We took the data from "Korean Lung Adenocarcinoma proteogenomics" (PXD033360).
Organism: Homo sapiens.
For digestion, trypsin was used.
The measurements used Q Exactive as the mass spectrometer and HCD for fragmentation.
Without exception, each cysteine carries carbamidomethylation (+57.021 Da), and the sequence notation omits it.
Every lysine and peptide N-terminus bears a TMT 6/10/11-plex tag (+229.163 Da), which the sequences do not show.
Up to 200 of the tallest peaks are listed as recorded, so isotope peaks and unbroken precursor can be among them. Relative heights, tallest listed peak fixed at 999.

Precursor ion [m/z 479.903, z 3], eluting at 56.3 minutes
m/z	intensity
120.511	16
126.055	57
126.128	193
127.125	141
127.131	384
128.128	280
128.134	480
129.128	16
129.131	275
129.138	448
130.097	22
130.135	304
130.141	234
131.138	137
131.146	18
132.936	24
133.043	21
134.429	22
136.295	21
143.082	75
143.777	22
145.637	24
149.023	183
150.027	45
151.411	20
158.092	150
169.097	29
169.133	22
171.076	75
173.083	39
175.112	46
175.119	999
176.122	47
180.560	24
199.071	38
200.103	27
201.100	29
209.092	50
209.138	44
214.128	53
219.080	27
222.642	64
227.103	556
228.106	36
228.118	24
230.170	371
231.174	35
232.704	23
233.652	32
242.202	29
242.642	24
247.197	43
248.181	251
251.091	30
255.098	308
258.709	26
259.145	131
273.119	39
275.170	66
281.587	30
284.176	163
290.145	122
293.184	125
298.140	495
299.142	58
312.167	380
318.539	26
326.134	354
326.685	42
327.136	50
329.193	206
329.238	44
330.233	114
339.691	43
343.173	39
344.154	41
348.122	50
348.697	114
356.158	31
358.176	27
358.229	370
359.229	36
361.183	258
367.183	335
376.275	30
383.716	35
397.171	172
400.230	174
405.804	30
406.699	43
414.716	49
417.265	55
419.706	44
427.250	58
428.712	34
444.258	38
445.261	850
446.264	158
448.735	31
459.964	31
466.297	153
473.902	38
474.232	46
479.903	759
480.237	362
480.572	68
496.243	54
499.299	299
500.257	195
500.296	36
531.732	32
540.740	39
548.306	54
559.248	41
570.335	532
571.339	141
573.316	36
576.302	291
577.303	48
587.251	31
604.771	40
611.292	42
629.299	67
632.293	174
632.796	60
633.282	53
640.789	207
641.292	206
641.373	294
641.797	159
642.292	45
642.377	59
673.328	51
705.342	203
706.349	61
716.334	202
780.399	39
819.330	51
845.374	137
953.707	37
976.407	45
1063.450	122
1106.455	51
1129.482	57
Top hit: QSMESERADR
Match confidence: 0.99
Modified residues: only the fixed ones
Calculated mass: 1436.6881 Da
Cleavages seen: 8 of 9
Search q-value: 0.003
Protein: E3 ubiquitin-protein ligase KCMF1 (KCMF1, Q9P0J7)
Residues the ladder does not order: S5-E6
Fragment assignments: reporter at 126.128; reporter at 127.125; reporter at 127.131; reporter at 128.128; reporter at 128.134; reporter at 129.128; reporter at 129.131; reporter at 129.138; reporter at 130.135; reporter at 130.141; reporter at 131.138; reporter at 131.146; y1-NH3 at 158.092; y1 at 175.119; y1 13C at 176.122; internal SM at 219.080; cleaved tag at 230.170; cleaved tag 13C at 231.174; y4^2 at 259.145; y2-NH3 at 273.119; y2 at 290.145; a1 at 330.233; y3-H2O at 343.173; y3-NH3 at 344.154; internal SME at 348.122; y6-H2O^2 at 358.176; b1 at 358.229; b1 13C at 359.229; y3 at 361.183; y6^2 at 367.183; a2 at 417.265; b2-H2O at 427.250; b2 at 445.261; b2 13C at 446.264; precursor-H2O^3 at 473.902; precursor-NH3^3 at 474.232; precursor^3 at 479.903; precursor^3 13C at 480.237; precursor^3 13C2 at 480.572; y4-NH3 at 500.257; y9-H2O^2 at 531.732; y9^2 at 540.740; a3 at 548.306; b3 at 576.302; b3 13C at 577.303; y5-NH3 at 629.299; b9^2 at 632.293; b9^2 13C at 632.796; b4 at 705.342; b4 13C at 706.349; y6-NH3 at 716.334; y7-NH3 at 845.374; y8-NH3 at 976.407; y9-NH3 at 1063.450